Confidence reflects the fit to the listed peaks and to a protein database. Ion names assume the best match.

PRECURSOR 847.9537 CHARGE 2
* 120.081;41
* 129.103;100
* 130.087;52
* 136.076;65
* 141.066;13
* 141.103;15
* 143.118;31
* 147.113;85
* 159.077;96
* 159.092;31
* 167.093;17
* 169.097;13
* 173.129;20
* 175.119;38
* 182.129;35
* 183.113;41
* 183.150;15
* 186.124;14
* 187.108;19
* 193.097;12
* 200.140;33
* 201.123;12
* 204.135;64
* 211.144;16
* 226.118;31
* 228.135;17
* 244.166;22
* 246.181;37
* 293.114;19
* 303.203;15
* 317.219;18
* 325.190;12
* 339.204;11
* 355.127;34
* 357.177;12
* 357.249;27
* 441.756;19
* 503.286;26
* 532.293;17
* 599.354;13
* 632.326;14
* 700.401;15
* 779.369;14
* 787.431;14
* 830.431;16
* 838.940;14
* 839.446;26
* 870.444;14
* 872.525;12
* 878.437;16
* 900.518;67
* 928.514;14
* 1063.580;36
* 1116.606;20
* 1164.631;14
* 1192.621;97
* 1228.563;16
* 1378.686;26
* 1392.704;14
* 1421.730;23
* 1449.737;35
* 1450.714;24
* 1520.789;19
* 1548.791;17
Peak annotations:
y(1) 147.113
y(2) 246.181
y(3) 317.219
y(4) 503.286
y(5) 632.326
b(5) 599.354
b(6) 700.401
b(7) 787.431
b(8) 900.518
b(9) 1063.580
b(9)^2+ 532.293
b(10) 1192.621
b(11) 1378.686
b(13) 1548.791
y(1)-H2O 129.103
y(1)-NH3 130.087
y(13)-H2O 1520.789
b(8)-H2O^2+ 441.756
a(8) 872.525
a(10) 1164.631
p-H2O^2+ 838.940
p-NH3^2+ 839.446
E(cam)AV internal 357.177
imm Y 136.076
Assignment: RTEVLTSLYEE(cam)AVK
Conf.: 90%
Competing matches: none
PTMs: carbamidomethylation on E11 | Molecular formula: C74H123N19O26 | Monoisotopic mass: 1693.8887 Da | Cleavages seen: 9 of 13 | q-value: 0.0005 | Protein match: Alpha-2-macroglobulin (A2M, Q7SIH1) | Neutral mass: 1693.893 Da | Residues whose order the peaks leave open: R1-L5

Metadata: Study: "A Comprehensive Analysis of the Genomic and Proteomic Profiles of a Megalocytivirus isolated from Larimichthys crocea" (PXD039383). This sample is of Megalocytivirus sp. origin. Genome sequencing and label-free proteomics of a megalocytivirus strain isolated from large yellow croaker, aimed at cataloguing the viral proteins. One run analyses the supernatant of virus-infected MFF-1 cells and one analyses sucrose-gradient purified virions. Sample conditions: strain: FD201807; material: supernatant of virus-infected cells; genome: OQ475017. Digestion: trypsin. These are HCD spectra acquired on Q Exactive HF.